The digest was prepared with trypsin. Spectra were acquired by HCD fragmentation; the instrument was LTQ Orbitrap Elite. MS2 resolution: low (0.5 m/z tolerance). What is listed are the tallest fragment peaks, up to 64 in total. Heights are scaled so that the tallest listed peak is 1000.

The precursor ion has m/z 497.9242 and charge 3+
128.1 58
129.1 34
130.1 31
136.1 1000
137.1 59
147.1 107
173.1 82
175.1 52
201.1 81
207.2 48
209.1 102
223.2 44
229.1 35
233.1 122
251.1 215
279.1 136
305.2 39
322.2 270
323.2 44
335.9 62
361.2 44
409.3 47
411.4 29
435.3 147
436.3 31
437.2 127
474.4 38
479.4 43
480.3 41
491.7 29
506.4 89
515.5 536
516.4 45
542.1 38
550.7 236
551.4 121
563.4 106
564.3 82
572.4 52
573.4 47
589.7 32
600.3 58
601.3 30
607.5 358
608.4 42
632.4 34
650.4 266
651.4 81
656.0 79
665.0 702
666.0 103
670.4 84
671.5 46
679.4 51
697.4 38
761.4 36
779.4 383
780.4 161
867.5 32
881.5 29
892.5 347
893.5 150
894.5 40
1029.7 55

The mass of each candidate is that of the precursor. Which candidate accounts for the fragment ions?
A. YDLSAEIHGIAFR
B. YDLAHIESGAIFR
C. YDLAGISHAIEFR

The answer is B. How many b and y ions does each candidate match? 10 for A, 15 for B and 9 for C.

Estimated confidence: almost certain
What each peak is: 136.1 Imm-Y; 175.1 y1; 251.1 a2; 279.1 b2; 305.2 y2-NH3; 322.2 y2; 435.3 y3; 436.3 y3 13C; 506.4 y4; 515.5 y9^2; 550.7 y10^2; 563.4 y5; 600.3 b5; 601.3 b5 13C; 607.5 y11^2; 650.4 y6; 651.4 y6 13C; 665.0 y12^2; 761.4 y7-H2O; 779.4 y7; 780.4 y7 13C; 892.5 y8; 893.5 y8 13C; 1029.7 y9